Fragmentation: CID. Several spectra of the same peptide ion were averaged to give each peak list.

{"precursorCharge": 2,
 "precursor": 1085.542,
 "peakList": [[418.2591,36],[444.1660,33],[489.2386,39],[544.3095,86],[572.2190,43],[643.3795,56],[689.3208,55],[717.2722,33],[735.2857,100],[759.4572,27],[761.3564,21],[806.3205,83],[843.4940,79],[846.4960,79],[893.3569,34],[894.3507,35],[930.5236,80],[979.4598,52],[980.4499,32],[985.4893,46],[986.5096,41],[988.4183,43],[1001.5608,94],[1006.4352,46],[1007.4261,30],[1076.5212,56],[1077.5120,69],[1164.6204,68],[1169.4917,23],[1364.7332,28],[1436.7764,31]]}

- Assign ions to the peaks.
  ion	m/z
y4	544.3095
y5	643.3795
y7	843.4940
y8	930.5236
y9	1001.5608
y10	1164.6204
y12	1364.7332
y19 2+	985.4893
b5	444.1660
b7	572.2190
b8	735.2857
b9	806.3205
b10	893.3569
b11	1006.4352
b12	1169.4917
b8-H2O	717.2722
b11-H2O	988.4183
precursor-H2O 2+	1076.5212
b10 iso1	894.3507
b11 iso1	1007.4261

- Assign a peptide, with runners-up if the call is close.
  {"AEGADAGYASLYASSLVQQLR": "very strong, 99%"}

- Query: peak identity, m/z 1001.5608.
  That's y9 at m/z 1001.5608, in other words the last 9 residues (ASSLVQQLR), charge 1+.

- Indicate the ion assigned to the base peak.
  The m/z 735.2857 peak is b8, meaning the first 8 residues (AEGADAGY), charge 1+.